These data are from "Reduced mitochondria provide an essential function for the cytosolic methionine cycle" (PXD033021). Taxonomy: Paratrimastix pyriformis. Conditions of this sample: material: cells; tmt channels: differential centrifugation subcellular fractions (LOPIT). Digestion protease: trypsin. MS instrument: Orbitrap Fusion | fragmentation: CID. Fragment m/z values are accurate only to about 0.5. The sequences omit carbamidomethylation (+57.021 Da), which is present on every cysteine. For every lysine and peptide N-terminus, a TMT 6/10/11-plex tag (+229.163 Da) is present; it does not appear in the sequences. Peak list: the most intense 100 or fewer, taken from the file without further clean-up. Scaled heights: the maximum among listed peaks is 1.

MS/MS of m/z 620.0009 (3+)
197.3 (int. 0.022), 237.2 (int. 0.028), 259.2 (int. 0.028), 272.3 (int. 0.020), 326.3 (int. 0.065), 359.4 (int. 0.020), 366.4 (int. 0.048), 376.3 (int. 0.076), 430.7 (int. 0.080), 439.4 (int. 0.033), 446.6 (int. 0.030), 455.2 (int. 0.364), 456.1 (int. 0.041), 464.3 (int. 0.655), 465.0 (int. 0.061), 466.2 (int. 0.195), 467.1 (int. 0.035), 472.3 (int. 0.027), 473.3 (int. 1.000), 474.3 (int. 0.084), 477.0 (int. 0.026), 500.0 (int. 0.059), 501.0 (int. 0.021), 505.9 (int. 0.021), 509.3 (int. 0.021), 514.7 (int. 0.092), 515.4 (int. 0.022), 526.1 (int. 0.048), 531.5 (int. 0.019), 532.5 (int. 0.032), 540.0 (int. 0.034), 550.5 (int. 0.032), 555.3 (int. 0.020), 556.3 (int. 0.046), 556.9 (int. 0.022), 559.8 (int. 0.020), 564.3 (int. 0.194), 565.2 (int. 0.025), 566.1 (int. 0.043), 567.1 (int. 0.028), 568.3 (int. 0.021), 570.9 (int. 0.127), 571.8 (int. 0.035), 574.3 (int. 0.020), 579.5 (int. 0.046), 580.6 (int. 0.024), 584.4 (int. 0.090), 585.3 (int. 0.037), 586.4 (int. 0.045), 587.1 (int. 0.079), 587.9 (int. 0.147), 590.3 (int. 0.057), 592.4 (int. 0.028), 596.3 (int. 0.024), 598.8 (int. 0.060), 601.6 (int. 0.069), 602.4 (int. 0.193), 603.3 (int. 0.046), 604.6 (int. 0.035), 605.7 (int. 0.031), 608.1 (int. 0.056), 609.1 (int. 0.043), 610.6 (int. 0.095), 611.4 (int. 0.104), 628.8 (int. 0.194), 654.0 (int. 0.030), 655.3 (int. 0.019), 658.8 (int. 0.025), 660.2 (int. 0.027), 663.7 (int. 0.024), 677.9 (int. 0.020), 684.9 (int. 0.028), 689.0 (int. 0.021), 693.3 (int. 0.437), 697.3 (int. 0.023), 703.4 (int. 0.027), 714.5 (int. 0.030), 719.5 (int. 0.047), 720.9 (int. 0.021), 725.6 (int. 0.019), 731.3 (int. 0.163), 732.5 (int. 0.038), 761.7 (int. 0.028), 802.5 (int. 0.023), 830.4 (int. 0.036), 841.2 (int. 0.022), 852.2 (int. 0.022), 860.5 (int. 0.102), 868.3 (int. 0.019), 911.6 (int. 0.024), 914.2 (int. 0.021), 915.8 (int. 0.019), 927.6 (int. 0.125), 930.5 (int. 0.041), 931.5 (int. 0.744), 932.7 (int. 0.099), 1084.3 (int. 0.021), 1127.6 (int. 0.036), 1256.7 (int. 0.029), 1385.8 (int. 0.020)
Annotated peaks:
376.3: y1
473.3: y2
830.4: y5
927.6: y6
464.3: y6++
500.0: y7++
860.5: b6
430.7: b6++
931.5: b7
466.2: b7++
514.7: b8++
1385.8: b11
693.3: b11++
564.3: y8++ or b9++
584.4: b4-H2O or y3-H2O
602.4: y3 or b4
628.8: y9++ or b10++
731.3: b5 or y4
474.3: y2 isotope
Candidate: EAATEEAPVEEPK (prob. 0.99)
Elemental formula: C75[13C]8H134N16[15N]2O29
Calculated monoisotopic mass: 1856.9773 Da
Mass error: +1.9 ppm
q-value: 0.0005
From protein: RNA binding protein (PAPYR_1901, A0ABQ8UYD9)
Location: 35-47
Organism: Paratrimastix pyriformis
Neutral mass: 1856.981 Da
Specificity: one end was not made by the enzyme
Order taken from the database: E1-E6, V9-E11